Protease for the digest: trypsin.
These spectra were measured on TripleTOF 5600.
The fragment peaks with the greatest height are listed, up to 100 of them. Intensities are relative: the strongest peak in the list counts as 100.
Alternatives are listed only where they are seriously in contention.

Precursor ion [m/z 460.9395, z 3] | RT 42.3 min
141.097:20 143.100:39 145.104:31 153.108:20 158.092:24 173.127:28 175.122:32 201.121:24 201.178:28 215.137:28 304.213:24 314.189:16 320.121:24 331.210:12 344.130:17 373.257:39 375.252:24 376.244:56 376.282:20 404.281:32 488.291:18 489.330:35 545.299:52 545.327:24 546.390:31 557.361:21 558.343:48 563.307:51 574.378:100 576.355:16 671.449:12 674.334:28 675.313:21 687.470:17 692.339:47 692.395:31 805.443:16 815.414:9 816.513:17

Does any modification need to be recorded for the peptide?
Yes, this peptide has an iTRAQ 8-plex tag on the N-terminus.

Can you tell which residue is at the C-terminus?
R, that is, arginine.

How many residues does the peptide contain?
10 residues long.

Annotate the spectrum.
158.092 y1-NH3
175.122 y1
320.121 internal-FGD
373.257 y3
376.244 b1
488.291 y4
489.330 b2
545.299 y5
558.343 b3-H2O
576.355 b3
671.449 b4-H2O
674.334 y6-H2O
692.395 y6
805.443 y7

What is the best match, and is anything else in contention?
[iTRAQ8plex]-AISLFGDVVR, 0.99

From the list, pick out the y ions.
y1, y3, y4, y5, y6 and y7.

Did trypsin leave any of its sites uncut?
Zero missed sites.

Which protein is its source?
Damage-control phosphatase ARMT1-like metal-binding domain-containing protein (Ahy_B05g074163, A0A444YYF0), residues 131 to 140 (not unique: other genes encoding it, 1).

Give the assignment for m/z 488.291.
m/z 488.291 is labelled y4, which refers to the last 4 residues (DVVR), charge 1+.